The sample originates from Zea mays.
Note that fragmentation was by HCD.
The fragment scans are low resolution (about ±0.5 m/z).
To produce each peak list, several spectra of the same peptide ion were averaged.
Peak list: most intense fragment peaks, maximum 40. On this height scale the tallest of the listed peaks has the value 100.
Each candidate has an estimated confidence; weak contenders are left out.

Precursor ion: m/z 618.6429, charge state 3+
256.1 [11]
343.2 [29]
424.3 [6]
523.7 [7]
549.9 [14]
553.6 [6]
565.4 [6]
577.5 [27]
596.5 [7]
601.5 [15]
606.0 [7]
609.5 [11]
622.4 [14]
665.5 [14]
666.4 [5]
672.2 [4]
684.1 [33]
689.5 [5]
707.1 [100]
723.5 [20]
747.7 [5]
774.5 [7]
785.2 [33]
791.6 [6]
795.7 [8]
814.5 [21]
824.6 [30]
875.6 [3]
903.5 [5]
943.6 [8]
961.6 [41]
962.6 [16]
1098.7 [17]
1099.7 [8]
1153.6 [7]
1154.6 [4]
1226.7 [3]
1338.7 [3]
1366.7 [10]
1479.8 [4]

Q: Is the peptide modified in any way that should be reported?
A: No modification to report.

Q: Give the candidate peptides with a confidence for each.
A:
  DLGGVGEQHHTTGTGFIK 0.99

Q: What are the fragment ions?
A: 565.4 is y(5), 622.4 is y(6), 723.5 is y(7), 824.6 is y(8), 961.6 is y(9), 1098.7 is y(10), 549.9 is y(10) 2+, 1226.7 is y(11), 707.1 is y(13) 2+, 785.2 is y(15) 2+, 523.7 is y(15) 3+, 343.2 is b(4), 943.6 is y(9)-H2O, 1338.7 is y(12)-NH3, 747.7 is y(14)-H2O 2+, 424.3 is b(5)-H2O, 875.6 is b(9)-H2O, 962.6 is y(9) isotope, 1099.7 is y(10) isotope